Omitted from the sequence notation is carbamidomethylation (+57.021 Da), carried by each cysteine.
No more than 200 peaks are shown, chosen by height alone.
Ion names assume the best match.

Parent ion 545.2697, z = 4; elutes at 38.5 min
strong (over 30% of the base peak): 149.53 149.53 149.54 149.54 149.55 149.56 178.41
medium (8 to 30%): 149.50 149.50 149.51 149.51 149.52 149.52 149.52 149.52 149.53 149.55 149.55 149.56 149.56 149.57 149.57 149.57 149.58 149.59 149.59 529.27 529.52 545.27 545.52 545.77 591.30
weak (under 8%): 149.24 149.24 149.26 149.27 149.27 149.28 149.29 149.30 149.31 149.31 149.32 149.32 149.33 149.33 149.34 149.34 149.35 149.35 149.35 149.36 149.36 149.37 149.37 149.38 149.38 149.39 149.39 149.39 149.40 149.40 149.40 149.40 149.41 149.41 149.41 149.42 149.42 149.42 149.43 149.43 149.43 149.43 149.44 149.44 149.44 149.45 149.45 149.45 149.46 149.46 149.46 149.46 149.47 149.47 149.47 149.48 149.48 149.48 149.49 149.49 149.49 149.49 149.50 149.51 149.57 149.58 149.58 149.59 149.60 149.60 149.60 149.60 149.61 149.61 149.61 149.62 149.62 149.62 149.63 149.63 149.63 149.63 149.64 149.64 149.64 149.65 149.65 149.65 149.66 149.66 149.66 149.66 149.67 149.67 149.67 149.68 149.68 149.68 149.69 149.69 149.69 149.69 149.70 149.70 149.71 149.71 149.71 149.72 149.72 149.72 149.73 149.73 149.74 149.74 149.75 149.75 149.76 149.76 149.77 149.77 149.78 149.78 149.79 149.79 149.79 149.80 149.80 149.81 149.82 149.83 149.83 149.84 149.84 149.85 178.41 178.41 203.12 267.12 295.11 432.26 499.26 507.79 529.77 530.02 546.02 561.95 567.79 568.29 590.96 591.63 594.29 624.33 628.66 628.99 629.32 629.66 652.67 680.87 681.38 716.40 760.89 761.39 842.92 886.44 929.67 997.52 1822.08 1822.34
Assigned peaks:
432.26	y4
716.40	y8
997.52	y11
499.26	y11++
567.79	y12++
624.33	y13++
680.87	y14++
760.89	y15++
561.95	y16+++
590.96	y17+++
628.66	y18+++
295.11	b2
594.29	b5-CH4SO
267.12	a2
529.27	prec-CH4SO++++
545.27	prec++++
529.52	prec-CH4SO++++ isotope
529.77	prec-CH4SO++++ 2nd isotope
530.02	prec-CH4SO++++ 3rd isotope
545.52	prec++++ isotope
545.77	prec++++ 2nd isotope
546.02	prec++++ 3rd isotope
568.29	y12++ isotope
591.30	y17+++ isotope
591.63	y17+++ 2nd isotope
628.99	y18+++ isotope
629.32	y18+++ 2nd isotope
629.66	y18+++ 3rd isotope
681.38	y14++ isotope
761.39	y15++ isotope
Hits: {"M[Oxidation]FLSYCILHGSHGGGLASVR": "90%"}
Monoisotopic mass: 2177.0510 Da | Bond coverage: 10 of 19 | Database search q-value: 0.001 | Protein's organism: Homo sapiens

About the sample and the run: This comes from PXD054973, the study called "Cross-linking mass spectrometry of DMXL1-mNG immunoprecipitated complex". Sample source (organism): Homo sapiens. The sample: strain: U2OS; material: cells; genotype: DMXL1-mNeonGreen tagged; extract: anti-mNeonGreen immunoprecipitate, DSSO cross-linked peptides. For digestion, trypsin was used. Data were collected with HCD fragmentation on Orbitrap Fusion Lumos.